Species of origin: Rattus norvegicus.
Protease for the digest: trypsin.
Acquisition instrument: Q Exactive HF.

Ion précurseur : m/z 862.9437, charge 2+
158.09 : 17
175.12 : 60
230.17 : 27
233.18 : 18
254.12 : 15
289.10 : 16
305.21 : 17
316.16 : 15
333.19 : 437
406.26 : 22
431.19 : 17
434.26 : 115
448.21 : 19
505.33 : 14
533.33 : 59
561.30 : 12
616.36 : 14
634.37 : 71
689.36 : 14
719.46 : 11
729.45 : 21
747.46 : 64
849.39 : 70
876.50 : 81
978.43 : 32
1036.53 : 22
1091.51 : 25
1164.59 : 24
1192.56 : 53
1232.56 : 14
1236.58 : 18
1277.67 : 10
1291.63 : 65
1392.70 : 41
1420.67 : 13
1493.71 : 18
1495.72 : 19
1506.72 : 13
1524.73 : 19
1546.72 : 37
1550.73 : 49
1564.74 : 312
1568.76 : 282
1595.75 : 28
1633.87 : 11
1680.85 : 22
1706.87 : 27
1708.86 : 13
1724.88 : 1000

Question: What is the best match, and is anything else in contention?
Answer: [TMTpro]-EVTIEC[Carbamidomethyl]QIDGTR
How sure: 99%

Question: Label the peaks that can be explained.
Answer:
* 158.09 = y1-NH3
* 175.12 = y1
* 289.10 = int. C[Carbamidomethyl]Q
* 305.21 = intact tag
* 316.16 = y3-NH3
* 333.19 = y3
* 406.26 = a1
* 431.19 = y4-NH3
* 434.26 = b1
* 448.21 = y4
* 505.33 = a2
* 533.33 = b2
* 561.30 = y5
* 616.36 = b3-H2O
* 634.37 = b3
* 689.36 = y6
* 719.46 = a4
* 729.45 = b4-H2O
* 747.46 = b4
* 849.39 = y7
* 876.50 = b5
* 978.43 = y8
* 1036.53 = b6
* 1091.51 = y9
* 1164.59 = b7
* 1192.56 = y10
* 1277.67 = b8
* 1291.63 = y11
* 1392.70 = b9
* 1724.88 = precursor